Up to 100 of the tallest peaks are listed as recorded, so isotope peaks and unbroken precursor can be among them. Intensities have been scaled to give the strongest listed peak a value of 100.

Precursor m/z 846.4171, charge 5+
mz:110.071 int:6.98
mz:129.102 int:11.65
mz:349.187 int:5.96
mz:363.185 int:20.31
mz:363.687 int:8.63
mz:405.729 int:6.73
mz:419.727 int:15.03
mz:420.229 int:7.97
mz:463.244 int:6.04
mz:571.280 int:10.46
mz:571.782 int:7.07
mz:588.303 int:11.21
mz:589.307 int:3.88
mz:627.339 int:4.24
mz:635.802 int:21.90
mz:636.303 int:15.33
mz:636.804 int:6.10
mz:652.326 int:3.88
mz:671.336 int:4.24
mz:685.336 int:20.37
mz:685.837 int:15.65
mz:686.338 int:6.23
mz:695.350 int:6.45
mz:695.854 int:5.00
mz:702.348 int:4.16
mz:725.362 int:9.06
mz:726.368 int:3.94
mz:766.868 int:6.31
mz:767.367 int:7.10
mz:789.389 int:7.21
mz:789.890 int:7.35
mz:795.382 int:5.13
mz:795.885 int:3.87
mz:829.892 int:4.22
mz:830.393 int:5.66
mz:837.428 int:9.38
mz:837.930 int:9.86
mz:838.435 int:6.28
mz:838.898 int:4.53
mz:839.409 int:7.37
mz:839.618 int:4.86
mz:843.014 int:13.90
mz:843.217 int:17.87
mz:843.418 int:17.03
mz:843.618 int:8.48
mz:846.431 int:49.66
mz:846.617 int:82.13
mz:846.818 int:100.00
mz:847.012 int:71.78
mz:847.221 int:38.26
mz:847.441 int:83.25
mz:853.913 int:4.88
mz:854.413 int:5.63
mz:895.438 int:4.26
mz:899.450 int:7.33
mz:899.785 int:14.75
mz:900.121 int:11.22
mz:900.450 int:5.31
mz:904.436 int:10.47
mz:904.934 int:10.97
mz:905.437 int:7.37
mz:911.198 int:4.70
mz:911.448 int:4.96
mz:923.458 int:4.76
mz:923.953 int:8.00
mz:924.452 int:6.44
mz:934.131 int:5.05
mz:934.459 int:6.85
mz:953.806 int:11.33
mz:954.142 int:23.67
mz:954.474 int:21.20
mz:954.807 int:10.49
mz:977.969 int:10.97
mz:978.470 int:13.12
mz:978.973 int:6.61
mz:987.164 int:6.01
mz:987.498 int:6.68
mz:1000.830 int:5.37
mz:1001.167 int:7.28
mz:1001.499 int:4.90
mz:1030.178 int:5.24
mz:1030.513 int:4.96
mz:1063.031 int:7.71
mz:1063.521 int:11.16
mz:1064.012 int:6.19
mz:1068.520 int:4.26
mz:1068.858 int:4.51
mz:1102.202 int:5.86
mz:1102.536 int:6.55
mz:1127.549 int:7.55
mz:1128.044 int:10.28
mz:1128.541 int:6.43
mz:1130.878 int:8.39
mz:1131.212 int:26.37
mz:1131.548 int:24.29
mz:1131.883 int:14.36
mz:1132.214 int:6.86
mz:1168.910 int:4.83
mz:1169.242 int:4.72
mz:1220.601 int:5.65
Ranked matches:
1. FRFHHISTDEVYGSLGKEGLFTESTPYRPHSPYSASK 99%
Mods: none
Formula: C192H279N51O58
Calculated mass: 4227.0450 Da
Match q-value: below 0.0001
Precursor neutral mass: 4227.049 Da
Order not fixed by the main ion series: F1-H4, T8-D9, G19-L20, S24-T25, P26-S31, P32-K37
Matched peaks:
H immonium: 110.07
y1-H2O: 129.10
b5^2+: 363.19
b5^2+ M+1: 363.69
b6^2+: 419.73
b6^2+ M+1: 420.23
b7^2+: 463.24
b9^2+: 571.28
b9^2+ M+1: 571.78
b4: 588.30
b4 M+1: 589.31
b10^2+: 635.80
b10^2+ M+1: 636.30
b10^2+ M+2: 636.80
y6: 652.33
b11^2+: 685.34
b11^2+ M+1: 685.84
b11^2+ M+2: 686.34
y12^2+: 695.35
y12^2+ M+1: 695.85
b5: 725.36
b5 M+1: 726.37
b12^2+: 766.87
b12^2+ M+1: 767.37
y14^2+: 789.39
y14^2+ M+1: 789.89
b13^2+: 795.38
b13^2+ M+1: 795.89
b14-H2O^2+: 829.89
b14-NH3^2+: 830.39
b14^2+: 838.90
precursor-NH3^5+: 843.01
precursor-NH3^5+ M+1: 843.22
precursor-NH3^5+ M+2: 843.42
precursor-NH3^5+ M+3: 843.62
y15^2+: 853.91
y15^2+ M+1: 854.41
b15^2+: 895.44
y25^3+: 899.45
y25^3+ M+1: 899.79
y25^3+ M+2: 900.12
y25^3+ M+3: 900.45
y16^2+: 904.44
y16^2+ M+1: 904.93
y16^2+ M+2: 905.44
b16^2+: 923.95
b16^2+ M+1: 924.45
y26^3+: 953.81
y26^3+ M+1: 954.14
y26^3+ M+2: 954.47
y26^3+ M+3: 954.81
y17^2+: 977.97
y17^2+ M+1: 978.47
y17^2+ M+2: 978.97
y19^2+: 1063.03
y20^2+: 1127.55
y20^2+ M+1: 1128.04
y20^2+ M+2: 1128.54
y31^3+: 1130.88
y31^3+ M+1: 1131.21
y31^3+ M+2: 1131.55
y31^3+ M+3: 1131.88

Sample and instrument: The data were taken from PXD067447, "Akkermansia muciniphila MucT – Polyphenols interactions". The sample material stems from Akkermansia muciniphila ATCC BAA-835. Experimental condition: strain: MucT (ATCC BAA-835); material: cells; medium: basal medium; treatment: vehicle control; time: 21 h. The proteins were cleaved with trypsin. Which instrument and fragmentation? Orbitrap Exploris 480 and HCD.